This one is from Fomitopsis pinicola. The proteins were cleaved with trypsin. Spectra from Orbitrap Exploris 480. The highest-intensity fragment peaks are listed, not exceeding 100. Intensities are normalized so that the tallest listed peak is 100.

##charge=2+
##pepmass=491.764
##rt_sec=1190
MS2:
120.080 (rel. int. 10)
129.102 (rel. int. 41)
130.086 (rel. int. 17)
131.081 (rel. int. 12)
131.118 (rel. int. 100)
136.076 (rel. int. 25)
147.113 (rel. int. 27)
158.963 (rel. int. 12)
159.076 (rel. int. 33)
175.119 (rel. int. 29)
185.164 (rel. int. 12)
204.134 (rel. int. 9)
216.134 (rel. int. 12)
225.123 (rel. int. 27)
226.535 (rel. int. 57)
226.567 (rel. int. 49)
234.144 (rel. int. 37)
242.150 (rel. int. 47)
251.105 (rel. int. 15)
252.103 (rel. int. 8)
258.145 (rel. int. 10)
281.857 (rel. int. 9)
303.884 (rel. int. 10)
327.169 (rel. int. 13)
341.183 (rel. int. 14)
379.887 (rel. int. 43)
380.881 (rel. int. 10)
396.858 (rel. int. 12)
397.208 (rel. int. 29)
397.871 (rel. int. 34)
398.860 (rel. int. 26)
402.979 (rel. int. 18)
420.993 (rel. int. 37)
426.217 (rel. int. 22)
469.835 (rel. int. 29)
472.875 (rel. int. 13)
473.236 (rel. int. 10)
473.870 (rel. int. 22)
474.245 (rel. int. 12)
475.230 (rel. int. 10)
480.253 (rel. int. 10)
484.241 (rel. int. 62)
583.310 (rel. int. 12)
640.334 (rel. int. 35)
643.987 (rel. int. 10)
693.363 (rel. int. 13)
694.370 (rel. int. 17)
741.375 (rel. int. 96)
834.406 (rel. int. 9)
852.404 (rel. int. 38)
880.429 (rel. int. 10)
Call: LQTGVSYSK
ID confidence: 99%
Modified residues: none; Elemental formula: C43H71N11O15; Intensity explained: 42%; Backbone bonds with an ion: 7 of 8; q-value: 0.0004; Residues the ladder does not order: L1-Q2
Peak assignments: {"129.102": "y1-H2O", "130.086": "y1-NH3", "136.076": "imm Y", "147.113": "y1", "216.134": "y2-H2O", "225.123": "b2-NH3", "234.144": "y2", "242.150": "b2", "258.145": "int(TGV)", "397.208": "y3", "426.217": "y8-H2O++", "484.241": "y4", "583.310": "y5", "640.334": "y6", "741.375": "y7", "852.404": "y8-NH3"}